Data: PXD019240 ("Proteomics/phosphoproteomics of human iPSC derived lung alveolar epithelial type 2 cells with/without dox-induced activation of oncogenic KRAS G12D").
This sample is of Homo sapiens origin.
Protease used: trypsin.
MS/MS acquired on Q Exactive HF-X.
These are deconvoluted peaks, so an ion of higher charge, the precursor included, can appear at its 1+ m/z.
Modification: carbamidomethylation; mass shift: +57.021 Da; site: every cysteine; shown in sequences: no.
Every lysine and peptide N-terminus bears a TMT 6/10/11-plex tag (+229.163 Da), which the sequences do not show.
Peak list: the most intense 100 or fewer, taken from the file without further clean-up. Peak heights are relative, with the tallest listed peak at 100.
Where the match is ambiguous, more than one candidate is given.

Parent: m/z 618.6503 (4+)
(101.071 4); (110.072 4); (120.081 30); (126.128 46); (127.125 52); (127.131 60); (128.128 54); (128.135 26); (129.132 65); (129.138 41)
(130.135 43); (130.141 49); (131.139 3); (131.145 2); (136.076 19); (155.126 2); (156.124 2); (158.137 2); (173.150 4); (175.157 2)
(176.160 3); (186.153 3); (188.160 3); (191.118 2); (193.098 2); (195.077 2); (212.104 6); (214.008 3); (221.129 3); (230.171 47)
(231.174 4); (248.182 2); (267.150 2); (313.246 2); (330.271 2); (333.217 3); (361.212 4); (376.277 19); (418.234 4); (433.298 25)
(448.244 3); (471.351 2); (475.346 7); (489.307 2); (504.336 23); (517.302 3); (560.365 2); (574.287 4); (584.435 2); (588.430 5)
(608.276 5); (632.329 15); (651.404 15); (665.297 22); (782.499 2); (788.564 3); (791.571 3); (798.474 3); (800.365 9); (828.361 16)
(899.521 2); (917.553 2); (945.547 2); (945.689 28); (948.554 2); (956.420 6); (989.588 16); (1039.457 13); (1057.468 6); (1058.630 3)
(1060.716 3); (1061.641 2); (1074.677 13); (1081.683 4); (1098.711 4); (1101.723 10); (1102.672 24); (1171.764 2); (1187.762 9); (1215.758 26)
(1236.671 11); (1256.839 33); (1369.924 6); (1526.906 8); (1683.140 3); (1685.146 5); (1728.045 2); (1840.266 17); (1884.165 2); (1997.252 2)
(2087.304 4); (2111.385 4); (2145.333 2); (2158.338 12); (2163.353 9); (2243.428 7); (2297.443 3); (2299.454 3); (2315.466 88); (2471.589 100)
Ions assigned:
  126.128 tag reporter
  127.125 tag reporter
  127.131 tag reporter
  128.128 tag reporter
  128.135 tag reporter
  129.132 tag reporter
  129.138 tag reporter
  130.135 tag reporter
  130.141 tag reporter
  131.139 tag reporter
  131.145 tag reporter
  230.171 cleaved tag
  231.174 cleaved tag 13C
  333.217 a1
  361.212 b1
  376.277 y1
  418.234 b2
  475.346 y2
  489.307 a3
  517.302 b3
  584.435 int(KII)
  588.430 y3
  632.329 b4
  782.499 int(PVDKL)
  945.689 y4
  989.588 b5
  1060.716 y5
  1074.677 a6
  1102.672 b6
  1187.762 a7
  1215.758 b7
  1256.839 y7
  1369.924 y8
  1526.906 b10
  1840.266 y10
  1884.165 b11
  1997.252 b12
  2111.385 y13
  2471.589 precursor
Rank 1: MGVDKIIPVDKLVK
How sure: 99%
Alternatives: none
Elemental formula: C103[13C]16H207N21[15N]4O27S
Theoretical neutral mass: 2470.5732 Da
Precursor mass error: -0.5 ppm
Bonds covered: 12 of 13
Protein: Microtubule-associated protein RP/EB family member 1 (MAPRE1, Q15691)
Protein positions: 85-98
Protein's organism: Homo sapiens
Residues the ladder does not order: P8-V9